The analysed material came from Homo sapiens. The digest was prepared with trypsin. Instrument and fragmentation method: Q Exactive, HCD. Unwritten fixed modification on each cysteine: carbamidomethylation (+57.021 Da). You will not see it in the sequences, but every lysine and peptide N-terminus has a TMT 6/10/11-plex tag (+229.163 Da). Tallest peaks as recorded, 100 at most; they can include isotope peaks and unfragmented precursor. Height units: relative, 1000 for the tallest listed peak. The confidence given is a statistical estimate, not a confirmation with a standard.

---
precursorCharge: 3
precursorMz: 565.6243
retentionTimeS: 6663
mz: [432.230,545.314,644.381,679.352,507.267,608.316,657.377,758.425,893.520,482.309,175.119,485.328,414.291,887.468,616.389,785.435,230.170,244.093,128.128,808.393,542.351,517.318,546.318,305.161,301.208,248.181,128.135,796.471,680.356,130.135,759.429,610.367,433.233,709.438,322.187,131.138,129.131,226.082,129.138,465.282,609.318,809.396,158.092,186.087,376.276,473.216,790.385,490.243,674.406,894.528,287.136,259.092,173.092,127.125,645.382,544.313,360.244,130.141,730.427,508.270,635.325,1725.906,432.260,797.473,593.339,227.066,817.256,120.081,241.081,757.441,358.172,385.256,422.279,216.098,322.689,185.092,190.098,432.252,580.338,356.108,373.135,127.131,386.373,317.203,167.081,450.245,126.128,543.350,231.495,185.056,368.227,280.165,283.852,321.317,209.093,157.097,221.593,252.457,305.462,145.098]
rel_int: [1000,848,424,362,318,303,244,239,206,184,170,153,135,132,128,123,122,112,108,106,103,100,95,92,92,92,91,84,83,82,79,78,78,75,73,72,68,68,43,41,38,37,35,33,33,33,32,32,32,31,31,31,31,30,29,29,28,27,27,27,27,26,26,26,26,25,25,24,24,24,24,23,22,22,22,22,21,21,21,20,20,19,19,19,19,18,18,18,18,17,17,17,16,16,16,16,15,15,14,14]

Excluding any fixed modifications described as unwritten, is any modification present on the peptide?
None.

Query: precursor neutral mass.
That works out to 1693.851 Da: (m/z − 1.00728) × 3.

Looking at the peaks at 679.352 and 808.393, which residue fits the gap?
Gap: 129.041 | Match: glutamate (E) | Residue mass: 129.043

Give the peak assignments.
175.119 is y1 | 322.187 is y2 | 450.245 is y3 | 507.267 is y4 | 608.316 is y5 | 679.352 is y6 | 808.393 is y7 | 317.203 is b1 | 432.230 is b2 | 545.314 is b3 | 644.381 is b4 | 758.425 is b5 | 887.468 is b6 | 158.092 is y1-NH3 | 305.161 is y2-NH3 | 490.243 is y4-NH3 | 790.385 is y7-H2O | 517.318 is a3 | 616.389 is a4 | 730.427 is a5 | 145.098 is int(AT-CO) | 173.092 is int(AT) | 186.087 is int(GQ) | 216.098 is int(NE-CO) | 226.082 is int(NE-H2O) | 241.081 is int(EE-H2O) | 244.093 is int(NE) | 259.092 is int(EE) | 287.136 is int(TGQ) | 358.172 is int(ATGQ) | 373.135 is int(NEE) | 120.081 is imm F | 230.170 is tag ion | 126.128 is reporter ion | 127.125 is reporter ion | 127.131 is reporter ion | 128.128 is reporter ion | 128.135 is reporter ion | 129.131 is reporter ion | 129.138 is reporter ion | 130.135 is reporter ion | 130.141 is reporter ion | 131.138 is reporter ion | 433.233 is b2 13C | 508.270 is y4 13C | 546.318 is b3 13C | 609.318 is y5 13C | 645.382 is b4 13C | 680.356 is y6 13C | 759.429 is b5 13C | 809.396 is y7 13C

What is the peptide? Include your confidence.
SDLVNEEATGQFR (confidence 0.99)